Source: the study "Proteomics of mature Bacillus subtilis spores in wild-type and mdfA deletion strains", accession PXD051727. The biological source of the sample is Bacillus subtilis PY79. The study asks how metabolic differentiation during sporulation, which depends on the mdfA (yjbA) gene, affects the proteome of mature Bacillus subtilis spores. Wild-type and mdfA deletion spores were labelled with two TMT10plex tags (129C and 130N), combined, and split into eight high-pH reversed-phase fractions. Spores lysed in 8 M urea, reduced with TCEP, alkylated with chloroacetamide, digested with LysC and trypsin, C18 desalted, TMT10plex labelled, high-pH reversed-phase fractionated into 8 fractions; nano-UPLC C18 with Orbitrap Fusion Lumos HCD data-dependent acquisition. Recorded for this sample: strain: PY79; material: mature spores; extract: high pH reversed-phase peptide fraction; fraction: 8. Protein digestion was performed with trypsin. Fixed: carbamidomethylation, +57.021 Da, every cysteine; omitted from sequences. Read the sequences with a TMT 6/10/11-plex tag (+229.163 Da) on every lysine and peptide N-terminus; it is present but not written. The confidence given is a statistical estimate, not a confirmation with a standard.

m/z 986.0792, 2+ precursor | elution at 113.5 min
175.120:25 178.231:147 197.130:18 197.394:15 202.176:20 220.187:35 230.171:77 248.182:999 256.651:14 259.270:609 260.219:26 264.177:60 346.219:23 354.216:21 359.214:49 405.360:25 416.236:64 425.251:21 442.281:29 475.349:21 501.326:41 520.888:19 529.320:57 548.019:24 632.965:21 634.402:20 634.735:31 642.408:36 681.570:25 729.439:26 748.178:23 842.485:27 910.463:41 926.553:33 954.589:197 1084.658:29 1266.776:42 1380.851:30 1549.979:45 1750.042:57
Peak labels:
230.171: cleaved tag
416.236: b2
529.320: b3
359.214: b1
501.326: a3
642.408: b4
442.281: y4
729.439: b5
175.120: y1
354.216: y3-NH3
425.251: y4-NH3
Interpretation: EGLLSM(+15.99)LLSVLQAPVR 90%
Calculated mass: 1970.1437 Da
Matched intensity: 14%
Bond coverage: 7 of 15
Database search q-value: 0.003
Organism: Bacillus subtilis
Order not shown by the fragments: M6-Q12, A13-V15